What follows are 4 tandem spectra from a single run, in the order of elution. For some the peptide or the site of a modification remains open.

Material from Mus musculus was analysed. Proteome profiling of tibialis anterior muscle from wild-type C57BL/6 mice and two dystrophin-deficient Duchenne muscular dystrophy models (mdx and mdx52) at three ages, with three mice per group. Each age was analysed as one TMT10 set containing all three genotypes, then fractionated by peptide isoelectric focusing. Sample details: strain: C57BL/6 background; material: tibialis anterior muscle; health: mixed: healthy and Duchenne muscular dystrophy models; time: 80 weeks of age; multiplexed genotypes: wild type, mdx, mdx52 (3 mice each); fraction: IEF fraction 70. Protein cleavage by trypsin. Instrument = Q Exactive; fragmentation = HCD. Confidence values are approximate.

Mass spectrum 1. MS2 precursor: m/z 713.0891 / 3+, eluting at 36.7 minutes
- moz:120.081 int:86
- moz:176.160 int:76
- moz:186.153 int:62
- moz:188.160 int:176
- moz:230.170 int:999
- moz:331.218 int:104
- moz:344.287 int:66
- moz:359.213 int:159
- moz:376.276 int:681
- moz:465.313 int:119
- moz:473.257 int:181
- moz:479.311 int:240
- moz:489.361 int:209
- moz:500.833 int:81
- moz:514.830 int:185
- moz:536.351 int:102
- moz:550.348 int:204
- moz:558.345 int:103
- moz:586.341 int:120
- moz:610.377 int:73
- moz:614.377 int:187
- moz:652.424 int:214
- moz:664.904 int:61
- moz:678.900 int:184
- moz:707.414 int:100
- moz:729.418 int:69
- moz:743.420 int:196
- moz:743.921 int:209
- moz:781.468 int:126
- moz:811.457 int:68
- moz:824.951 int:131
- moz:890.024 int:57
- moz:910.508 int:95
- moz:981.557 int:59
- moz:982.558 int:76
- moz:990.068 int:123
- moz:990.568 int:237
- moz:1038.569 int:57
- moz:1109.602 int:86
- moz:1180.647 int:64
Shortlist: unknown

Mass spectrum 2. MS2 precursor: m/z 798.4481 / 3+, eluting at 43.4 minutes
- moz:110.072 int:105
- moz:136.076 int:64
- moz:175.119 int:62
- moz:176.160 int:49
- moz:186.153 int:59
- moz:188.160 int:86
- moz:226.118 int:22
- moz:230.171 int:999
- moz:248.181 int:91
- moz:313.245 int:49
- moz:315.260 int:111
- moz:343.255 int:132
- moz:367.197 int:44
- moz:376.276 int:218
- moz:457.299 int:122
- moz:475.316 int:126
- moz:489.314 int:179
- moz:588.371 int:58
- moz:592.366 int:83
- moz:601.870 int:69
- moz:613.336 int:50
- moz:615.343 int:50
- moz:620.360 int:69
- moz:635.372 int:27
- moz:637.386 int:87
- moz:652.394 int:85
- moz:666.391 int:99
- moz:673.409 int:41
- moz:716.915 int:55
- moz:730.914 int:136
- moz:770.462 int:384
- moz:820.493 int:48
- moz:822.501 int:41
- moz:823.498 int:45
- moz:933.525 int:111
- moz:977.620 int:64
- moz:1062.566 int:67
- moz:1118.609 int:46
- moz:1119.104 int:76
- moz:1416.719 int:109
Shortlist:
1. (tmt)-LNYK(tmt)PQEEYPD(-h2o)LSK(tmt) (low, 60%)
2. (tmt)-LNYK(tmt)PQEEYPDLS(-h2o)K(tmt) (very low, 25%)
The doubt is over which residue is modified.
Matched peaks under the best match: 136.076 immonium Y; 226.118 internal-PQ; 230.171 whole tag; 315.260 a1; 343.255 b1; 376.276 y1; 457.299 b2; 489.314 b4^2; 592.366 a3; 601.870 b6^2; 620.360 b3; 635.372 internal-NYK(tmt); 666.391 b7^2; 673.409 y4; 730.914 b8^2; 770.462 y5; 933.525 y6; 977.620 b4; 1062.566 y7; 1416.719 y10

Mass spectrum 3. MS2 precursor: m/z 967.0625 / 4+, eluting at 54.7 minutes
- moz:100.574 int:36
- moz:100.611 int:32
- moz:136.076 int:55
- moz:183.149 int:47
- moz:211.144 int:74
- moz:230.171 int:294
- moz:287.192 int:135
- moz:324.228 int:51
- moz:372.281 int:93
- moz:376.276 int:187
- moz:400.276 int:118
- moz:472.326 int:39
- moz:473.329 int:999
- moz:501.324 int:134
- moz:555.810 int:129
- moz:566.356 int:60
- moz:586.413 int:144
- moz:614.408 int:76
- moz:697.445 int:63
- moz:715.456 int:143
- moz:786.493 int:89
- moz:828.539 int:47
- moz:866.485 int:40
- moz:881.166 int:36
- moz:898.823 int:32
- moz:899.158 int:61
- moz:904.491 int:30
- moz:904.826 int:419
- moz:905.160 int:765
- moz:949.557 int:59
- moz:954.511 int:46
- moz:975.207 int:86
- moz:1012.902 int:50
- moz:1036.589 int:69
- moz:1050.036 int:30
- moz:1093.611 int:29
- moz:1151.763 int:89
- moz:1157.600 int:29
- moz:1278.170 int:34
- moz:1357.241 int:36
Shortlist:
1. (tmt)-GITITAYSPLGSPDRPSAK(tmt)PEDPLLLEIPK(tmt) isolated at M+2 (high, 90%)
Matched peaks: 136.076 immonium Y; 183.149 internal-PL-CO; 211.144 internal-PL; 230.171 whole tag; 287.192 b1; 324.228 internal-PLL; 372.281 a2; 376.276 y1; 400.276 b2; 473.329 y2; 501.324 b3; 566.356 internal-PLLLE; 586.413 y3; 614.408 b4; 697.445 b5-H2O; 715.456 b5; 786.493 b6; 828.539 y5; 866.485 b21^3; 904.826 b22^3; 905.160 b22^3 M+1; 949.557 b7; 1036.589 b8; 1151.763 y8

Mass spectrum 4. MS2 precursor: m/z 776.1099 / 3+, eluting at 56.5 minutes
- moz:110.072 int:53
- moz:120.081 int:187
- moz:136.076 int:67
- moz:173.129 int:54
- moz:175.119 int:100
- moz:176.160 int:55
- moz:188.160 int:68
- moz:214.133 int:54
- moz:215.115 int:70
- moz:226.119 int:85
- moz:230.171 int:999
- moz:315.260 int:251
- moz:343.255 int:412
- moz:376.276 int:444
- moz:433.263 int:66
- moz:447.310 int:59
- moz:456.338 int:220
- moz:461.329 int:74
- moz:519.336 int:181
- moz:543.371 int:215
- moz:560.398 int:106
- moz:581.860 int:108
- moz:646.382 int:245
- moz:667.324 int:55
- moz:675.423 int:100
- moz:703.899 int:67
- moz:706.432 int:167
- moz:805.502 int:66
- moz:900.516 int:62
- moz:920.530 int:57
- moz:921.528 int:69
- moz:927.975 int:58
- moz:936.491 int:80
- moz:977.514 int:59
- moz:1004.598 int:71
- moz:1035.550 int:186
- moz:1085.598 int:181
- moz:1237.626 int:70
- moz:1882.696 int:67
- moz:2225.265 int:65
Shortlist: no reliable match